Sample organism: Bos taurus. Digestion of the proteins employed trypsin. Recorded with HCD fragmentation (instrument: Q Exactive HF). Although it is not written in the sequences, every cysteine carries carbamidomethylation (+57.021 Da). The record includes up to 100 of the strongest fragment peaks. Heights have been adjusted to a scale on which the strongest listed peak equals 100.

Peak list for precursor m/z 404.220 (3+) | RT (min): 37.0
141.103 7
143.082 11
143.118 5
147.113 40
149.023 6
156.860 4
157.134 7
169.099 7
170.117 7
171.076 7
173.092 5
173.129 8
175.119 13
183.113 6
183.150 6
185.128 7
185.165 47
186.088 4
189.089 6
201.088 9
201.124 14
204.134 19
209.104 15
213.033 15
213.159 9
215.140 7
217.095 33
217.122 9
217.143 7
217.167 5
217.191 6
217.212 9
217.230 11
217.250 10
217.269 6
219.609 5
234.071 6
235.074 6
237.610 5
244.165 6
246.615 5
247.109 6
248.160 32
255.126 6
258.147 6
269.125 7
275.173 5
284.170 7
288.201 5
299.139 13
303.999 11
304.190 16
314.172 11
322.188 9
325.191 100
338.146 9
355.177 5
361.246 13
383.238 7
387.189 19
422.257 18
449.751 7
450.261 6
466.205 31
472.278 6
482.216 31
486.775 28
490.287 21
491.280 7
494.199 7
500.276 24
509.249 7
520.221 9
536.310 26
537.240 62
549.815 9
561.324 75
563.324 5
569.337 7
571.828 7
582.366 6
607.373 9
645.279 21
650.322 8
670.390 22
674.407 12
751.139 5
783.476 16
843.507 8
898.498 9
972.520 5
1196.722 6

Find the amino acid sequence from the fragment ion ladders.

The precursor is at m/z 404.220, its charge is 3+, and its neutral mass is 1209.638 Da.

y series read C-terminus first; origin at water plus a proton (19.018):
y1 147.113: +128.095 = K
y2 248.160: +101.047 = T
y3 361.246: +113.086 = L/I
y4 490.287: +129.041 = E
y5 561.324: +71.037 = A
y6 674.407: +113.083 = L/I
Intact peptide (MH+) less the final y ion: 536.24 = residues not identified by this step

b series from the N-terminal end, starting value H+ (1.007):
b2 209.104: +208.097 = a gap, perhaps A + H
b3 338.146: +129.042 = E
b4 466.205: +128.059 = Q
b5 537.240: +71.035 = A
b6 650.322: +113.082 = L/I

Partial sequence: <gap 208.097>EQALAELTK. Read L as L or I.

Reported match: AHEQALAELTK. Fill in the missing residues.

208.097: AH, 208.096 by calculation
Whole peptide: calculated 1209.635 Da, measured 1209.638.

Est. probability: 99%
Labelled peaks:
147.11: y1
248.16: y2
361.25: y3
490.29: y4
561.32: y5
674.41: y6
209.10: b2
338.15: b3
466.21: b4
537.24: b5
269.13: b5^2
650.32: b6
472.28: y4-18
509.25: a5
314.17: internal-LAE